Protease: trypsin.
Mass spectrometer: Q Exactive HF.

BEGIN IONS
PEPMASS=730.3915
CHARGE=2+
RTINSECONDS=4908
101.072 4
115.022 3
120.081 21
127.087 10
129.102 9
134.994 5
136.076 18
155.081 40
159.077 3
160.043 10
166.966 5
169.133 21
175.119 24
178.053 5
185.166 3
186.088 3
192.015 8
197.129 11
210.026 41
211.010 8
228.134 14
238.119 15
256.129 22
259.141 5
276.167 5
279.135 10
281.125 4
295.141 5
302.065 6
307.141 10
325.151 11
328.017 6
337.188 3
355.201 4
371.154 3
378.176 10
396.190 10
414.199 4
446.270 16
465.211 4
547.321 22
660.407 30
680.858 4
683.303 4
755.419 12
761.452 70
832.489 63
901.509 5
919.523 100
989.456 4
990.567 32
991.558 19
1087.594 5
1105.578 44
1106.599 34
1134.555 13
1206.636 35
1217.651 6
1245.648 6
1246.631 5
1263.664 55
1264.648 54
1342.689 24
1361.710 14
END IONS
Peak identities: 175.119 -> y(1), 276.167 -> y(2), 446.270 -> y(4), 547.321 -> y(5), 660.407 -> y(6), 761.452 -> y(7), 832.489 -> y(8), 919.523 -> y(9), 990.567 -> y(10), 1105.578 -> y(11), 1206.636 -> y(12), 1263.664 -> y(13), 680.858 -> y(14)²⁺, 197.129 -> b(2), 355.201 -> b(4), 259.141 -> y(2)-NH3, 901.509 -> y(9)-H2O, 1245.648 -> y(13)-H2O, 1246.631 -> y(13)-NH3, 1342.689 -> y(14)-H2O, 337.188 -> b(4)-H2O, 169.133 -> a(2), 127.087 -> PG-CO internal, 155.081 -> PG internal, 159.077 -> GT internal, 238.119 -> PGT-H2O internal, 256.129 -> PGT internal, 371.154 -> PGTS[Formyl] internal
Leading candidate: VPGTS[Formyl]ASATLTGLTR
Match confidence: 0.90
Close rivals: none found
Elemental formula: C61H106N18O23 | Error: +0.4 ppm | Cleavages seen: 13 of 14 | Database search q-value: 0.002 | Residues the ladder does not order: G12-L13